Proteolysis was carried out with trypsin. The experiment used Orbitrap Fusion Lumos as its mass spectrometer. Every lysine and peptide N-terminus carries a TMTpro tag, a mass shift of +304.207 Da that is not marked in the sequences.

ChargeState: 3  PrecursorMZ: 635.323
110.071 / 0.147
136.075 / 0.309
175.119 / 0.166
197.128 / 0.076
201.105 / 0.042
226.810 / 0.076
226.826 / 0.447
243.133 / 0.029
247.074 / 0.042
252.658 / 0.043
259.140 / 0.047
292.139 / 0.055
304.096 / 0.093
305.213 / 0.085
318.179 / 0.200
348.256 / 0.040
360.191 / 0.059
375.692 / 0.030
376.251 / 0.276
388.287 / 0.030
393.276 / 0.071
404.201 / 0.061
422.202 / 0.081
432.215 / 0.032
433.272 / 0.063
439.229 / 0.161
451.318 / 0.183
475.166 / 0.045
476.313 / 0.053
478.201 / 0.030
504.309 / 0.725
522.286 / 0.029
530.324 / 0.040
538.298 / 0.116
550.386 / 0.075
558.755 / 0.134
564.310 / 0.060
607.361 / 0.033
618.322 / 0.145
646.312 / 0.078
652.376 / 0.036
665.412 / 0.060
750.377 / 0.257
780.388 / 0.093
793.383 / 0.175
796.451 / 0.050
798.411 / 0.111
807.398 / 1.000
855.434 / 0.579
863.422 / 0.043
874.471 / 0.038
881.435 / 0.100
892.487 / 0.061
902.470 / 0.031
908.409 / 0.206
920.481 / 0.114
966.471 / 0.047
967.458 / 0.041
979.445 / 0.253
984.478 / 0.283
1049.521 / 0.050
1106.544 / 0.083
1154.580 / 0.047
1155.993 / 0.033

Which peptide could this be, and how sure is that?
AQMDGLEGYPVYTR
Estimated probability: 99%

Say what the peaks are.
136.075 = Y immonium | 175.119 = y1 | 197.128 = int. PV | 243.133 = int. LE | 247.074 = int. MD | 259.140 = y2-NH3 | 304.096 = int. MDG | 305.213 = tag ion | 318.179 = y5^2 | 348.256 = a1 | 360.191 = int. YPV | 376.251 = b1 | 422.202 = y3-NH3 | 439.229 = y3 | 476.313 = a2 | 504.309 = b2 | 538.298 = y4 | 618.322 = b3-NH3 | 750.377 = b4 | 798.411 = y6 | 807.398 = b5 | 855.434 = y7 | 892.487 = a6 | 902.470 = b6-H2O | 920.481 = b6 | 966.471 = y8-H2O | 967.458 = y8-NH3 | 984.478 = y8 | 1049.521 = b7 | 1106.544 = b8 | 1154.580 = y10